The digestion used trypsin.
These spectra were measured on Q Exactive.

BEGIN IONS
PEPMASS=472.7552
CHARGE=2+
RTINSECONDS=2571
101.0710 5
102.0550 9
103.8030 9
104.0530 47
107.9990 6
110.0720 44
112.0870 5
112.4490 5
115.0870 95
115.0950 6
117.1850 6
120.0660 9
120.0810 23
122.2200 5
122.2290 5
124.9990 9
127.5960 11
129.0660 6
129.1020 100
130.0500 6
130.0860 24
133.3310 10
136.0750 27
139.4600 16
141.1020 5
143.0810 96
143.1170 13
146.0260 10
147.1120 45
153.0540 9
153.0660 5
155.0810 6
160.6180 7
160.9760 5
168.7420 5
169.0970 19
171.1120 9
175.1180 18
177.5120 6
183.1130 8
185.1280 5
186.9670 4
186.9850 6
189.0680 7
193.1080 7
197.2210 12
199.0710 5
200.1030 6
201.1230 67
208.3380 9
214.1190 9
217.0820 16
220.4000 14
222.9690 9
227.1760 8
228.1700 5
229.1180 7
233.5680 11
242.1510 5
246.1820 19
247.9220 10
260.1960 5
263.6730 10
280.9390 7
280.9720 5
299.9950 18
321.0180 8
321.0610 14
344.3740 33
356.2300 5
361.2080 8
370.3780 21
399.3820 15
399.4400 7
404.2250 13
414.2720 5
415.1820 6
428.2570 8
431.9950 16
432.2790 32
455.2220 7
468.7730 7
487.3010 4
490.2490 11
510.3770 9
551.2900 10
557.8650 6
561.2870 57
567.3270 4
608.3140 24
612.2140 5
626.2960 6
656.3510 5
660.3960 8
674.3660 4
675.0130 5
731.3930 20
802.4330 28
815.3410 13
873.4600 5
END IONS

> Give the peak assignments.
147.1120 -> y1; 246.1820 -> y2; 361.2080 -> y3; 490.2490 -> y4; 561.2870 -> y5; 674.3660 -> y6; 731.3930 -> y7; 802.4330 -> y8; 873.4600 -> y9; 143.0810 -> b2; 214.1190 -> b3; 129.1020 -> y1-H2O; 130.0860 -> y1-NH3; 228.1700 -> y2-H2O; 656.3510 -> y6-H2O; 115.0870 -> a2; 200.1030 -> internal AAG; 242.1510 -> internal AGI; 415.1820 -> internal AEDV; 102.0550 -> Imm-E

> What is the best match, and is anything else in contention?
1. AAAGIAEDVK, near certain